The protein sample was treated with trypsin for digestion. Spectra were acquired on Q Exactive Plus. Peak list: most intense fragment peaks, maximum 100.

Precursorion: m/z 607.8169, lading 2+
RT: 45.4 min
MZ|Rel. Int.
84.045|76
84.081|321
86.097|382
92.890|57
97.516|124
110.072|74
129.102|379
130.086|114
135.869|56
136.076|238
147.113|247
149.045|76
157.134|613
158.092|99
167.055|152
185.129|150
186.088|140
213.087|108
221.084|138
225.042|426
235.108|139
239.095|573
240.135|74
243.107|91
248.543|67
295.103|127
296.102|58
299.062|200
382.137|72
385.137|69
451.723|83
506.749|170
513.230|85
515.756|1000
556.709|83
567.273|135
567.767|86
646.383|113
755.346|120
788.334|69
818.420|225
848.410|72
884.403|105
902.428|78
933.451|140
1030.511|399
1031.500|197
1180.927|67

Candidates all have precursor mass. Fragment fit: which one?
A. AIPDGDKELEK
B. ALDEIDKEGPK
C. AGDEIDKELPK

Answer: A

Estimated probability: 99%
Assigned peaks: y(1) +K (147.11), y(5) (646.38), y(7) +GD (818.42), y(8) +D (933.45), y(9) +P (1030.51), y(9)²⁺ (515.76), b(2) +AI (185.13), y(1)-H2O (129.10), y(1)-NH3 (130.09), y(9)-H2O²⁺ (506.75), a(2) (157.13), internal-PD (213.09), internal-PDGD (385.14), internal-PDGDK (513.23), immonium E-H2O (84.05), immonium K-NH3 (84.08), immonium L/I (86.10)